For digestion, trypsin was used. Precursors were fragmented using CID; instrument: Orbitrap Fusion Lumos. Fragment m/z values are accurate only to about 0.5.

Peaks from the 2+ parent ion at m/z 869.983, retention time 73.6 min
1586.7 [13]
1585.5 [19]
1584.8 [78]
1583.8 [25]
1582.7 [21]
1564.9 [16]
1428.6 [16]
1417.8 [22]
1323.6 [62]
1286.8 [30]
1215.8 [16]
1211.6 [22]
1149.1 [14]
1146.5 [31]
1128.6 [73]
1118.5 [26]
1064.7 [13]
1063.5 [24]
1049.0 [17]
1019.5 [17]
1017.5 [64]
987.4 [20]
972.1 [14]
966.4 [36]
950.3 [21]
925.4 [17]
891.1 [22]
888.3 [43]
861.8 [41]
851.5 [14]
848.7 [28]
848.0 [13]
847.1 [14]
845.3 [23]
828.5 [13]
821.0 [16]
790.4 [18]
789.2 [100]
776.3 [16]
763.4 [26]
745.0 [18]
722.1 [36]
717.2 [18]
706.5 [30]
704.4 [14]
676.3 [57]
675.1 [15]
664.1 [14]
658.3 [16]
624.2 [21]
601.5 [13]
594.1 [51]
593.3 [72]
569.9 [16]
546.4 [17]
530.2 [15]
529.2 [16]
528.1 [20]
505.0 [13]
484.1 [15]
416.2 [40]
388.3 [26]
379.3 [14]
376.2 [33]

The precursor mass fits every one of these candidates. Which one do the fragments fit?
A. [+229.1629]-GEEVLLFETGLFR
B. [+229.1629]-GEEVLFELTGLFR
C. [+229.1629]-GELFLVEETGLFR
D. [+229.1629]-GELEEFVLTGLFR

Answer C: [+229.1629]-GELFLVEETGLFR. The b and y ions that match come to 8 for A, 7 for B, 15 for C and 9 for D.

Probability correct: 99%
Peak labels: y5 = 593.3; y6 = 722.1; y7 = 851.5; y8 = 950.3; y9 = 1063.5; y11 = 1323.6; b2 = 416.2; b4 = 676.3; b5 = 789.2; b6 = 888.3; b7 = 1017.5; b8 = 1146.5; b11 = 1417.8; b12 = 1564.9; y6-H2O = 704.4; b4-H2O = 658.3; a2 = 388.3; parent-NH3^2 = 861.8; y9 iso1 = 1064.7